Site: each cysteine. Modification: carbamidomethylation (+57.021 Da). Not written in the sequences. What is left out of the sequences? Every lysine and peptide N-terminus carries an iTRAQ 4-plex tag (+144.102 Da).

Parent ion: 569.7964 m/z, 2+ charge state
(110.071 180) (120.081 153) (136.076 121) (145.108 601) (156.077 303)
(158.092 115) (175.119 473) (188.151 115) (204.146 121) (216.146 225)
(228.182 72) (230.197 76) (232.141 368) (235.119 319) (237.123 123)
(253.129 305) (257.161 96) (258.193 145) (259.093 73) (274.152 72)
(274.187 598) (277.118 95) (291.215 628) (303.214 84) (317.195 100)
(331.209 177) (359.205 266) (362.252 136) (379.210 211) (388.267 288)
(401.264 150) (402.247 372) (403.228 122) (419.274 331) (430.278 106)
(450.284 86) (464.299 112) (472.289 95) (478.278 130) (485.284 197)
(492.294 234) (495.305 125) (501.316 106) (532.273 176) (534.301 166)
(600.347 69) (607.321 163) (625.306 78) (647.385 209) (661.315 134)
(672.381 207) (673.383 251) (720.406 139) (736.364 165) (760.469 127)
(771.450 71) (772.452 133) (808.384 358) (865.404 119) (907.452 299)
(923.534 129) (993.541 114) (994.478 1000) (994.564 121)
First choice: SVFEEEVR
Posterior probability: 0.99
PTMs: only the fixed ones; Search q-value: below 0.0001; Source protein: Lamin-B2 (Lmnb2, P21619); Species: Mus musculus; Measured neutral mass: 1137.578 Da; Residues the ladder does not order: none
What each peak is: 120.081 [immonium F] | 145.108 [intact tag] | 158.092 [y1-NH3] | 175.119 [y1] | 204.146 [a1] | 232.141 [b1] | 257.161 [y2-NH3] | 274.187 [y2] | 303.214 [a2] | 331.209 [b2] | 403.228 [y3] | 450.284 [a3] | 478.278 [b3] | 532.273 [y4] | 607.321 [b4] | 661.315 [y5] | 736.364 [b5] | 808.384 [y6] | 865.404 [b6] | 907.452 [y7]

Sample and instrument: Sample species: Mus musculus. Conditions of this sample: material: sperm; itraq mix: Cmtm4 knockout and wild type. The proteins were cleaved with trypsin. The mass spectrometer used for acquisition was Q Exactive.